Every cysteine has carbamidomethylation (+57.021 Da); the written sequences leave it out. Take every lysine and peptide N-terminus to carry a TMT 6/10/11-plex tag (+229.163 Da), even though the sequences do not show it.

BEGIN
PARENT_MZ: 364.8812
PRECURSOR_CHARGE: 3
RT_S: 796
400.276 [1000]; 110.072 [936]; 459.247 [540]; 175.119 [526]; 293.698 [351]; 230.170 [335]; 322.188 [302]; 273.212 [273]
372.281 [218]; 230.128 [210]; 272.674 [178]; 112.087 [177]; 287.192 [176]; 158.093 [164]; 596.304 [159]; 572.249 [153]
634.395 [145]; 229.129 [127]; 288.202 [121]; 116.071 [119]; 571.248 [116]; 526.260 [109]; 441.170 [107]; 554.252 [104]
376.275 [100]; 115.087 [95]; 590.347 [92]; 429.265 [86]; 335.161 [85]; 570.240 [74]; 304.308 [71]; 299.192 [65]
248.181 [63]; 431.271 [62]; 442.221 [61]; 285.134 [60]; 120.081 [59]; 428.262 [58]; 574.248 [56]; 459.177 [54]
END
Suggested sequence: GIPHHFR
Reliability: secure
Other possibilities: n/a
Calculated mass: 1091.6191 Da | Mass error: +2.4 ppm | Intensity explained: 65% | Backbone bonds with an ion: 6 of 6 | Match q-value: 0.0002 | Precursor neutral mass: 1091.622 Da
Annotation:
175.12,y1
322.19,y2
459.25,y3
230.13,y3^2
596.30,y4
287.19,b1
400.28,b2
634.40,b4
158.09,y1-NH3
442.22,y3-NH3
372.28,a2
285.13,int HF
110.07,H immonium
112.09,R-NH3 immonium
120.08,F immonium
230.17,tag ion

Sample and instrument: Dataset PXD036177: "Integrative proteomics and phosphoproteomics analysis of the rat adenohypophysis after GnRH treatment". Taxonomy: Rattus norvegicus. Experimental condition: material: adenohypophysis; multiplexed conditions: negative control and GnRH (gonadorelin) treated. Digestion of the proteins employed trypsin. For these measurements the instrument was Q Exactive HF and fragmentation was done by HCD.